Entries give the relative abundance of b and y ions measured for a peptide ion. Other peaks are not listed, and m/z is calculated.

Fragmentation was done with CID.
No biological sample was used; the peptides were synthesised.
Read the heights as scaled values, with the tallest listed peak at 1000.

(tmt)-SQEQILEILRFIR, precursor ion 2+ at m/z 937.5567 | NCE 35
435.271[88] (y3)
445.261[35] (b2)
473.795[53] (y7^2+)
574.303[263] (b3)
586.879[53] (y9^2+)
591.373[53] (y4)
650.909[88] (y10^2+)
702.362[193] (b4)
704.457[35] (y5)
715.430[53] (y11^2+)
720.425[211] (b10^2+)
779.459[53] (y12^2+)
793.959[158] (b11^2+)
815.446[228] (b5)
817.541[438] (y6)
850.501[544] (b12^2+)
928.530[1000] (b6)
1057.573[526] (b7)
1059.667[70] (y8)
1170.657[228] (b8)
1172.751[35] (y9)
1283.741[158] (b9)
1300.810[105] (y10)
1439.842[35] (b10)
1699.994[211] (b12)

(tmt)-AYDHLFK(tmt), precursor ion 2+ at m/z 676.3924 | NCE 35
301.207[80] (b1)
358.682[10] (b4^2+)
376.276[160] (y1)
464.271[80] (b2)
523.344[310] (y2)
526.292[10] (y6^2+)
579.298[1000] (b3)
636.428[170] (y3)
716.357[140] (b4)
773.487[790] (y4)
829.441[130] (b5)
888.514[90] (y5)
976.509[80] (b6)
1051.577[80] (y6)

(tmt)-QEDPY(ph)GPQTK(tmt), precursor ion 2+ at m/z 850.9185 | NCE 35
358.229[50] (b1)
376.276[70] (y1)
477.323[50] (y2)
487.271[90] (b2)
602.298[1000] (b3)
605.382[10] (y3)
607.786[10] (y8^2+)
672.308[10] (y9^2+)
699.351[20] (b4)
702.435[50] (y4)
759.456[90] (y5)
942.381[30] (b5)
999.402[10] (b6)
1002.486[100] (y6)
1099.539[690] (y7)
1214.566[50] (y8)
1224.514[30] (b8)
1325.561[20] (b9)
1343.608[10] (y9)

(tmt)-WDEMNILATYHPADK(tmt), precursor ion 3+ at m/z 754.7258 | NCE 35
330.200[30] (y4^2+)
376.276[300] (y1)
398.729[40] (y5^2+)
416.250[10] (b1)
491.303[60] (y2)
530.785[20] (y7^2+)
531.276[60] (b2)
562.340[170] (y3)
622.845[90] (y9^2+)
659.393[1000] (y4)
660.319[290] (b3)
679.388[20] (y10^2+)
736.409[100] (y11^2+)
791.360[20] (b4)
796.451[130] (y5)
802.392[280] (b11^2+)
850.919[10] (b12^2+)
866.451[50] (y13^2+)
886.437[20] (b13^2+)
905.402[160] (b5)
923.964[20] (y14^2+)
943.951[50] (b14^2+)
959.515[50] (y6)
1018.487[200] (b6)
1060.562[40] (y7)
1131.600[90] (y8)
1202.608[50] (b8)
1244.684[10] (y9)
1303.655[40] (b9)
1466.719[40] (b10)

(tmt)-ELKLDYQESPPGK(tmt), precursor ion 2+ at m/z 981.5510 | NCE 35
359.213[410] (b1)
376.276[1000] (y1)
433.297[250] (y2)
472.297[360] (b2)
486.272[40] (y7^2+)
496.287[10] (b6^2+)
530.350[50] (y3)
560.316[60] (b7^2+)
567.803[20] (y8^2+)
600.392[550] (b3)
624.837[40] (b8^2+)
625.317[10] (y9^2+)
627.403[40] (y4)
668.353[10] (b9^2+)
681.859[30] (y10^2+)
713.476[50] (b4)
714.435[40] (y5)
716.880[510] (b10^2+)
745.906[140] (y11^2+)
793.917[90] (b12^2+)
802.448[250] (y12^2+)
828.503[190] (b5)
843.477[90] (y6)
991.566[60] (b6)
1119.625[40] (b7)
1134.599[90] (y8)
1248.667[40] (b8)
1249.626[10] (y9)
1335.699[30] (b9)
1362.710[430] (y10)
1432.752[70] (b10)
1490.805[260] (y11)
1529.805[90] (b11)
1586.826[270] (b12)
1603.889[300] (y12)

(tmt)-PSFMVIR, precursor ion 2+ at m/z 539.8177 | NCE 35
175.119[260] (y1)
288.203[30] (y2)
376.710[40] (y6^2+)
387.271[40] (y3)
414.255[60] (b2)
518.312[100] (y4)
561.323[160] (b3)
665.380[90] (y5)
692.364[530] (b4)
752.412[100] (y6)
791.432[1000] (b5)
904.516[560] (b6)

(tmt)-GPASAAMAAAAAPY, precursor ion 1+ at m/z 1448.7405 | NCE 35
455.282[10] (b3)
542.314[30] (b4)
613.351[70] (b5)
684.388[120] (b6)
815.428[170] (b7)
886.465[290] (b8)
957.503[390] (b9)
1028.540[500] (b10)
1099.577[760] (b11)
1170.614[1000] (b12)

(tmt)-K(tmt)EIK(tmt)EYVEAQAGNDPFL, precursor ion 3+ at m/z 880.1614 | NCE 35
358.739[23] (b2^2+)
376.223[68] (y3)
491.250[23] (y4)
587.428[23] (b1)
593.910[23] (b4^2+)
658.431[45] (b5^2+)
662.314[23] (y6)
716.471[80] (b2)
733.352[34] (y7)
739.963[45] (b6^2+)
789.497[80] (b7^2+)
829.555[23] (b3)
854.018[148] (b8^2+)
861.410[34] (y8)
889.537[57] (b9^2+)
932.447[11] (y9)
953.566[239] (b10^2+)
989.085[205] (b11^2+)
1017.596[68] (b12^2+)
1061.490[11] (y10)
1074.617[148] (b13^2+)
1132.130[1000] (b14^2+)
1254.191[23] (b16^2+)

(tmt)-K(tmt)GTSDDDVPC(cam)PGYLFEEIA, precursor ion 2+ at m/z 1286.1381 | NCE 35
587.428[50] (b1)
644.450[10] (b2)
721.377[10] (y6)
745.497[20] (b3)
767.385[40] (b10^2+)
832.529[10] (b4)
844.422[50] (b12^2+)
925.953[220] (b13^2+)
947.556[250] (b5)
982.495[160] (b14^2+)
1038.514[150] (y9)
1056.030[140] (b15^2+)
1062.583[290] (b6)
1120.551[140] (b16^2+)
1177.610[1000] (b7)
1185.072[660] (b17^2+)
1198.545[10] (y10)
1241.614[310] (b18^2+)
1295.598[100] (y11)
1373.731[20] (b9)
1394.666[110] (y12)
1509.693[10] (y13)
1533.762[180] (b10)
1687.836[20] (b12)
1850.900[40] (b13)
1963.984[20] (b14)

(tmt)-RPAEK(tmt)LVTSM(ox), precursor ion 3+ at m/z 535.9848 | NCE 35
626.911[1000] (b7^2+)
720.951[1000] (b9^2+)

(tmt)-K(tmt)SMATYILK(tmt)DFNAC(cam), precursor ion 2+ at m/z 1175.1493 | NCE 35
587.428[90] (b1)
627.370[20] (b7^2+)
674.460[30] (b2)
683.912[10] (b8^2+)
805.501[70] (b3)
862.541[230] (b9^2+)
876.538[60] (b4)
881.939[20] (y13^2+)
920.055[1000] (b10^2+)
977.585[60] (b5)
983.482[120] (y6)
993.589[110] (b11^2+)
1050.610[630] (b12^2+)
1086.129[280] (b13^2+)
1096.566[250] (y7)
1140.649[100] (b6)
1209.650[70] (y8)
1253.733[140] (b7)
1366.817[110] (b8)
1372.713[50] (y9)
1473.761[30] (y10)
1544.798[30] (y11)
1675.839[30] (y12)
1762.871[60] (y13)

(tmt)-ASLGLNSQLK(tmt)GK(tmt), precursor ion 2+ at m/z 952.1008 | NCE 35
301.207[226] (b1)
376.276[306] (y1)
388.239[403] (b2)
433.297[355] (y2)
501.323[371] (b3)
558.345[726] (b4)
559.869[226] (y6^2+)
616.890[113] (y7^2+)
671.429[419] (b5)
673.432[419] (y8^2+)
701.943[306] (y9^2+)
735.956[581] (b10^2+)
758.485[355] (y10^2+)
764.467[226] (b11^2+)
785.472[613] (b6)
790.555[855] (y3)
802.001[1000] (y11^2+)
872.504[807] (b7)
903.639[709] (y4)
1000.562[548] (b8)
1031.698[242] (y5)
1113.646[436] (b9)
1118.730[677] (y6)
1232.773[791] (y7)
1345.857[242] (y8)
1402.878[855] (y9)
1470.904[500] (b10)
1515.962[226] (y10)
1527.926[226] (b11)
1602.994[419] (y11)

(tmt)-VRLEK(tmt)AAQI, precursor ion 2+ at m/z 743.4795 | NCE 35
329.239[20] (b1)
485.340[40] (b2)
542.866[100] (b5^2+)
578.384[170] (b6^2+)
579.364[40] (y8^2+)
598.424[30] (b3)
613.903[330] (b7^2+)
677.932[1000] (b8^2+)
727.466[200] (b4)
759.493[130] (y5)
888.535[20] (y6)
1001.619[70] (y7)
1155.761[10] (b6)
1157.720[20] (y8)
1226.798[50] (b7)